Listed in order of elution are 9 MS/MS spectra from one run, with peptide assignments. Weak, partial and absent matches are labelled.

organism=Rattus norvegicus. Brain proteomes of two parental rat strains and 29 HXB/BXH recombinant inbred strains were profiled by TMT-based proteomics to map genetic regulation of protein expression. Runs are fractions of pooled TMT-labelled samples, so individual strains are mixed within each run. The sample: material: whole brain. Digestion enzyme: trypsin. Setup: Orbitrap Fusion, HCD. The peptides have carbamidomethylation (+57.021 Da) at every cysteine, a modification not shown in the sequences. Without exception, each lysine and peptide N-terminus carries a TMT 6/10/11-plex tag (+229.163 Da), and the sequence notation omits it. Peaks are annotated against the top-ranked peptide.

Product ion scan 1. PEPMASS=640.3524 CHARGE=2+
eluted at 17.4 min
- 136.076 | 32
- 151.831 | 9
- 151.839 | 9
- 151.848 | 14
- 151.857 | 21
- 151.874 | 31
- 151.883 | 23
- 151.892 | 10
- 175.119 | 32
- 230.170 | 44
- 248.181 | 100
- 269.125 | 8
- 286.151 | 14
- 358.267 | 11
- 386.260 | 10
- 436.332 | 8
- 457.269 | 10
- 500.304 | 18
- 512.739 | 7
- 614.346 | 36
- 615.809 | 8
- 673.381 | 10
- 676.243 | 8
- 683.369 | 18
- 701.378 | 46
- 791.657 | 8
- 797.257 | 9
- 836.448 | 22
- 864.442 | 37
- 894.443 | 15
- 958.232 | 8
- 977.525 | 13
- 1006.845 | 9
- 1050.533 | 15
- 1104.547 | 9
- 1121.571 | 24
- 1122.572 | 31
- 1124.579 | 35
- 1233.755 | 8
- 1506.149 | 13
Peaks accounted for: 175.119 [y1 +R]; 894.443 [y7]; 386.260 [b2 +GV]; 500.304 [b3 +N]; 614.346 [b4 +N]; 701.378 [b5 +S]; 864.442 [b6 +Y]; 977.525 [b7 +I]; 286.151 [y2-NH3]; 683.369 [b5-H2O]; 358.267 [a2]; 673.381 [a5]; 836.448 [a6]; 136.076 [immonium Y]; 230.170 [intact tag]
Call: GVNNSYIQR
Assignment confidence: very likely
Precursor error: +1.5 ppm | Bonds covered: 7 of 8 | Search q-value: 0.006 | Precursor neutral mass: 1278.690 Da

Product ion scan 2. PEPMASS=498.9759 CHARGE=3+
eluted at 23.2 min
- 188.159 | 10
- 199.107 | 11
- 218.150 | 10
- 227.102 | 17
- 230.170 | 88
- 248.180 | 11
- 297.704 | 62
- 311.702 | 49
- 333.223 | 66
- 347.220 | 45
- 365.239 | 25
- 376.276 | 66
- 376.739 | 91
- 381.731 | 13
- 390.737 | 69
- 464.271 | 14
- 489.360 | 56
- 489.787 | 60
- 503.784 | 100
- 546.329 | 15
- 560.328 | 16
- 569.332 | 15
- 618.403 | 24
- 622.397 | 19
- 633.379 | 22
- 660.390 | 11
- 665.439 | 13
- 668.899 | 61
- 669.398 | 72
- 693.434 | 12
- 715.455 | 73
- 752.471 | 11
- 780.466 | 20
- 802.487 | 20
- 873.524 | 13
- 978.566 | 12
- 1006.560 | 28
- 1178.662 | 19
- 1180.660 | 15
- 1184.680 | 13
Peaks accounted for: 376.276 [y1 +K]; 489.360 [y2 +L]; 618.403 [y3 +E]; 715.455 [y4 +P]; 780.466 [b5]; 390.737 [b5++]; 1006.560 [b7 +PE]; 503.784 [b7++]; 560.328 [b8++ +L]; 381.731 [b5-H2O++]; 752.471 [a5]; 978.566 [a7]; 230.170 [intact tag]
Call: HVGTRPELK
Assignment confidence: toss-up
Precursor neutral mass: 1493.906 Da

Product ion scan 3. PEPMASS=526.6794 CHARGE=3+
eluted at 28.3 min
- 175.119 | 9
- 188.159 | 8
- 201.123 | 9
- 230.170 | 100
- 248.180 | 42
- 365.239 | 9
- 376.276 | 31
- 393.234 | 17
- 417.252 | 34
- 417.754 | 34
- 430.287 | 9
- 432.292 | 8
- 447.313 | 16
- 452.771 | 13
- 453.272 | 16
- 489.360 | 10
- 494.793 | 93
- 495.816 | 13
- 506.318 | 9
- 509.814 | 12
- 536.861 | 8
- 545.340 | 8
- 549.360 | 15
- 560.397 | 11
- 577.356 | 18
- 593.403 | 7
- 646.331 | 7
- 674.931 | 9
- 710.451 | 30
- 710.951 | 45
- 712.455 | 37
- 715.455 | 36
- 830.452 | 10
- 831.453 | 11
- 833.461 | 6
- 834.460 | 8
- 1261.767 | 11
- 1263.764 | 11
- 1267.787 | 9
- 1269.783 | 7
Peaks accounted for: 376.276 [y1 +K]; 489.360 [y2 +L]; 715.455 [y4 +PE]; 536.861 [y5++ +K]; 593.403 [y6++ +I]; 393.234 [b1 +Y]; 506.318 [b2 +I]; 432.292 [b3++ +K]; 545.340 [b5++ +PE]; 365.239 [a1]; 230.170 [intact tag]
Call: YIKPELK
Assignment confidence: likely
Precursor neutral mass: 1577.016 Da

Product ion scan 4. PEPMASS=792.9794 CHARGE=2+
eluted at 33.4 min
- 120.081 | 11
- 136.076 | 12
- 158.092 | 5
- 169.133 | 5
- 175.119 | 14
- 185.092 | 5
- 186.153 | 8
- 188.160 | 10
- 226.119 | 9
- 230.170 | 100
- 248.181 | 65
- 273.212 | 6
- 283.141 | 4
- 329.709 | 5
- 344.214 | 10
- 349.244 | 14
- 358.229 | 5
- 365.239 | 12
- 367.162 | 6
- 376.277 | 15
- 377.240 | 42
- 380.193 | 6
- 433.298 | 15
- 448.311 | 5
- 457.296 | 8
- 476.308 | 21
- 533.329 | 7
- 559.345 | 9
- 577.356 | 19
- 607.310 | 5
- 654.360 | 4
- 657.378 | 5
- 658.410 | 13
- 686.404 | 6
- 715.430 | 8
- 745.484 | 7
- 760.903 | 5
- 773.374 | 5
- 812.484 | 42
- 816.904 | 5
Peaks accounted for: 376.277 [y1 +K]; 433.298 [y2 +G]; 658.410 [y4 +PQ]; 715.430 [y5 +G]; 812.484 [y6 +P]; 377.240 [b1 +F]; 476.308 [b2 +V]; 577.356 [b3 +T]; 559.345 [b3-H2O]; 349.244 [a1]; 448.311 [a2]; 283.141 [internal GPQ]; 380.193 [internal PGPQ]; 120.081 [immonium F]; 230.170 [intact tag]
Call: FVTPVPGPQGK
Assignment confidence: near certain
Precursor error: +0.1 ppm | Bonds covered: 8 of 10 | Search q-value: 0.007 | Precursor neutral mass: 1583.944 Da

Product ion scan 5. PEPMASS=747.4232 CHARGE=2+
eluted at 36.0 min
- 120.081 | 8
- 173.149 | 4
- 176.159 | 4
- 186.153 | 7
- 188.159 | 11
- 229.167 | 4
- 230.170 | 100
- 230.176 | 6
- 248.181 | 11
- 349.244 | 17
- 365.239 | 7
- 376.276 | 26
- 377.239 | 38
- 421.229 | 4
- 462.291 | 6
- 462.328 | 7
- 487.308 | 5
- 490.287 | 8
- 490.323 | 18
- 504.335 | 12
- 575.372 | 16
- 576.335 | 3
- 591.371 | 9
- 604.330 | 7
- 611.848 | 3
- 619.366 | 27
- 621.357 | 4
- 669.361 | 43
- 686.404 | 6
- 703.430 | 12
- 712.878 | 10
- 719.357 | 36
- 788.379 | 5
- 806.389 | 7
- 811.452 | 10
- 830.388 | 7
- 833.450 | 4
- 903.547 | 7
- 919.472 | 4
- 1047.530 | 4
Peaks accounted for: 376.276 [y1 +K]; 504.335 [y3 +GA]; 575.372 [y4 +A]; 919.472 [b5]; 1047.530 [b7 +AG]; 487.308 [y3-NH3]; 230.170 [intact tag]
Call: WMLCVAGAK
Assignment confidence: long shot
Other contenders: YTSVAFGYK [long shot]
The evidence is split between these peptides.
Precursor neutral mass: 1492.832 Da

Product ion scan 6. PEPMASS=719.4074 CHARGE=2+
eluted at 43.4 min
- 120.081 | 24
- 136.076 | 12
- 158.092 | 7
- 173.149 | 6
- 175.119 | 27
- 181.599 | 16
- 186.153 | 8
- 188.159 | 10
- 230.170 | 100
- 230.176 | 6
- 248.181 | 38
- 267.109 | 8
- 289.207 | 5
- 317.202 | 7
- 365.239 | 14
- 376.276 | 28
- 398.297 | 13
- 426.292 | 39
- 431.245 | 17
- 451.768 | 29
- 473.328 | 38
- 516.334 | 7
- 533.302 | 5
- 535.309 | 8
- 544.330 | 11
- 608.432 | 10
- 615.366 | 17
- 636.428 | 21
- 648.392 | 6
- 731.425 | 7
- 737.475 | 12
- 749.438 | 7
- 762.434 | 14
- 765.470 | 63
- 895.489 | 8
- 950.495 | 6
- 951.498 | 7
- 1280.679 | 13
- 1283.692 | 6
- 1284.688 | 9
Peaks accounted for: 175.119 [y1 +R]; 317.202 [b1 +S]; 431.245 [b2 +N]; 544.330 [b3 +I]; 615.366 [b4 +A]; 762.434 [b5 +F]; 950.495 [b7 +MG]; 158.092 [y1-NH3]; 289.207 [a1]; 516.334 [a3]; 120.081 [immonium F]; 230.170 [intact tag]; 951.498 [b7 isotope]
Call: SNIAFMGTLVR
Assignment confidence: very likely
Precursor error: -0.7 ppm | Bonds covered: 7 of 10 | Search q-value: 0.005 | Precursor neutral mass: 1436.800 Da

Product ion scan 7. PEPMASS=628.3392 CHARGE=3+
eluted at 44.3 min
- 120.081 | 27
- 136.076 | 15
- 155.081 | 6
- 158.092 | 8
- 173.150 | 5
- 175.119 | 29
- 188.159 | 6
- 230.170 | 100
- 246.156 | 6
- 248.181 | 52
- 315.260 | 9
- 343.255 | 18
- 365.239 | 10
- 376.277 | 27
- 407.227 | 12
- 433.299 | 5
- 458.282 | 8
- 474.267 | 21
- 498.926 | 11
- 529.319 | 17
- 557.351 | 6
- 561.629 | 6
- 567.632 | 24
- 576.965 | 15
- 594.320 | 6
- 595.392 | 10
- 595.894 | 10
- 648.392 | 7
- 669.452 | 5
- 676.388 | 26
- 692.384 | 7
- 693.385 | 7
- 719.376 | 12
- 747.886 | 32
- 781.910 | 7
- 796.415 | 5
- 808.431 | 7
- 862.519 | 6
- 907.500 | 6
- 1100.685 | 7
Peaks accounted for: 175.119 [y1 +R]; 808.431 [y7]; 907.500 [y8 +V]; 343.255 [b1 +I]; 458.282 [b2 +D]; 529.319 [b3 +A]; 676.388 [b4 +F]; 407.227 [b5++ +H]; 158.092 [y1-NH3]; 315.260 [a1]; 648.392 [a4]; 120.081 [immonium F]; 136.076 [immonium Y]; 230.170 [intact tag]
Call: IDAFHYVQLGTAYR
Assignment confidence: very likely
Precursor error: +0.9 ppm | Bonds covered: 8 of 13 | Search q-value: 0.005 | Precursor neutral mass: 1881.996 Da

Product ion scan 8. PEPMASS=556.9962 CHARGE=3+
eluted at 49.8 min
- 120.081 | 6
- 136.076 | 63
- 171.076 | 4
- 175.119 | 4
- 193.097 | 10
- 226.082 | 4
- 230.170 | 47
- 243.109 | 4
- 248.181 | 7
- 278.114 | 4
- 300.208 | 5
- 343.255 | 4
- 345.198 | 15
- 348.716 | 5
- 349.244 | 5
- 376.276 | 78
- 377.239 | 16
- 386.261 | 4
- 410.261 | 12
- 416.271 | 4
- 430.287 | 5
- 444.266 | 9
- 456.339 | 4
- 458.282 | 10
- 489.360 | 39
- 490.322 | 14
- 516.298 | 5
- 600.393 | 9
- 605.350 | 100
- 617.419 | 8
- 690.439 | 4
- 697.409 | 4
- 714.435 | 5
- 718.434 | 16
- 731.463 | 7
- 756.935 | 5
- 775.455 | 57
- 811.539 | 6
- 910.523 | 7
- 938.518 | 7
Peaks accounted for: 376.276 [y1 +K]; 489.360 [y2 +L]; 617.419 [y3 +Q]; 731.463 [y4 +N]; 377.239 [b1 +F]; 490.322 [b2 +L]; 605.350 [b3 +D]; 718.434 [b4 +I]; 775.455 [b5 +G]; 938.518 [b6 +Y]; 600.393 [y3-NH3]; 714.435 [y4-NH3]; 349.244 [a1]; 690.439 [a4]; 910.523 [a6]; 243.109 [internal NQ]; 278.114 [internal YN]; 120.081 [immonium F]; 136.076 [immonium Y]; 230.170 [intact tag]
Call: FLDIGYNQLK
Assignment confidence: near certain
Precursor error: +0.9 ppm | Bonds covered: 9 of 9 | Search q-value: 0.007 | Precursor neutral mass: 1667.967 Da

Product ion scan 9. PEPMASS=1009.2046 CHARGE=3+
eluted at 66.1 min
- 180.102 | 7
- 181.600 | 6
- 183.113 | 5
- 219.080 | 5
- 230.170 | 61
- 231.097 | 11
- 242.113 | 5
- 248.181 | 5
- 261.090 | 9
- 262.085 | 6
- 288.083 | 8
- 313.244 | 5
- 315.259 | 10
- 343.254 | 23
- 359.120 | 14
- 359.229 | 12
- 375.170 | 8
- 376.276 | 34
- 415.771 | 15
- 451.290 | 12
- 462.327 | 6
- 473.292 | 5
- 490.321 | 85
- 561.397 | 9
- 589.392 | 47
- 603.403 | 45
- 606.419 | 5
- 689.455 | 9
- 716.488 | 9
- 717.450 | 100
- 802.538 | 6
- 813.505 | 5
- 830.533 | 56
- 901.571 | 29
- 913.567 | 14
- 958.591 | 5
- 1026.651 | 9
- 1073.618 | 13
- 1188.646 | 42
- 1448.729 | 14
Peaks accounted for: 376.276 [y1 +K]; 603.403 [y3 +LN]; 716.488 [y4 +I]; 415.771 [y5++ +N]; 343.254 [b1 +L]; 490.321 [b2 +F]; 589.392 [b3 +V]; 717.450 [b4 +Q]; 830.533 [b5 +L]; 901.571 [b6 +A]; 958.591 [b7 +G]; 1073.618 [b8 +D]; 1188.646 [b9 +D]; 1448.729 [b11 +ME]; 473.292 [y2-NH3]; 913.567 [y6-CH4SO]; 1026.651 [y7-CH4SO]; 813.505 [b5-NH3]; 315.259 [a1]; 462.327 [a2]; 561.397 [a3]; 689.455 [a4]; 802.538 [a5]; 231.097 [internal TE]; 261.090 [internal ME]; 262.085 [internal M(ox)N]; 288.083 [internal GDD]; 359.120 [internal AGDD]; 375.170 [internal LM(ox)N]; 230.170 [intact tag]
Call: LFVQLAGDDMEVSATELM(ox)NILNK
Assignment confidence: very likely
Precursor error: +0.1 ppm | Bonds covered: 14 of 22 | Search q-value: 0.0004 | Precursor neutral mass: 3024.592 Da